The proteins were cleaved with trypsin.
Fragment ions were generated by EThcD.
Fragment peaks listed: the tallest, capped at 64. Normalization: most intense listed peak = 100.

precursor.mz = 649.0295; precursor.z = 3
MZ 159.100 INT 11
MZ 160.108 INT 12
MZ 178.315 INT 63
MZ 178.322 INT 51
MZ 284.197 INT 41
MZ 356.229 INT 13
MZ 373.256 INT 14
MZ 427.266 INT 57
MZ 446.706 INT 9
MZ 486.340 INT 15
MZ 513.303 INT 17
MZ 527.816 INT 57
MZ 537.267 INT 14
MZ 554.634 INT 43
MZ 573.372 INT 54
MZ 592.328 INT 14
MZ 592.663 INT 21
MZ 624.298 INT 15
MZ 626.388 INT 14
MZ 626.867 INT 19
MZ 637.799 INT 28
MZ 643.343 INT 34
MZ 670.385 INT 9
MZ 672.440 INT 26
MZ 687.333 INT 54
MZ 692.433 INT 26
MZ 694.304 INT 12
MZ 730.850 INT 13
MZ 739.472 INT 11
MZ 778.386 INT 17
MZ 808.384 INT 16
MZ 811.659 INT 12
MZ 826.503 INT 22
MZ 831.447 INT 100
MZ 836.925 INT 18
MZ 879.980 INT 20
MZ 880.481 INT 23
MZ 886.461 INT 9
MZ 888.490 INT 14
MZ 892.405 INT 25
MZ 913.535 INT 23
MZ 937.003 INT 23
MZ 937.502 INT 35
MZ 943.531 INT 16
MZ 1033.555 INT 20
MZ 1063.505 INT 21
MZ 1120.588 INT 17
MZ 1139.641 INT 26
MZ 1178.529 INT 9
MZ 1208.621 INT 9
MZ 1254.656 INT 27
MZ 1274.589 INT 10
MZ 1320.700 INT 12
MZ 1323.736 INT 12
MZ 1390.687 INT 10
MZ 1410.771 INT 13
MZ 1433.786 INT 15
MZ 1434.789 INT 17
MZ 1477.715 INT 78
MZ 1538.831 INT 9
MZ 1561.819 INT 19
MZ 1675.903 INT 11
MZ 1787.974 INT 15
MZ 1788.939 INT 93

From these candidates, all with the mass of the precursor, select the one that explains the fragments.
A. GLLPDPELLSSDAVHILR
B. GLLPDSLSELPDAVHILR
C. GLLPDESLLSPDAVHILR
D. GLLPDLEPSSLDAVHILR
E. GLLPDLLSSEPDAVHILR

GLLPDLLSSEPDAVHILR, candidate E.

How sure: secure
Annotation: 159.100 -> z1, 284.197 -> b3, 513.303 -> c5, 554.634 -> y15 3+, 592.328 -> y16 3+, 592.663 -> y16 3+ iso1, 626.388 -> c6, 692.433 -> z6, 739.472 -> c7, 826.503 -> c8, 831.447 -> y15 2+, 879.980 -> z16 2+, 880.481 -> z16 2+ iso1, 913.535 -> c9, 1033.555 -> z9, 1120.588 -> z10, 1139.641 -> c11, 1208.621 -> z11+H, 1254.656 -> c12, 1320.700 -> z12, 1433.786 -> z13, 1434.789 -> z13+H, 1561.819 -> c15, 1787.974 -> c17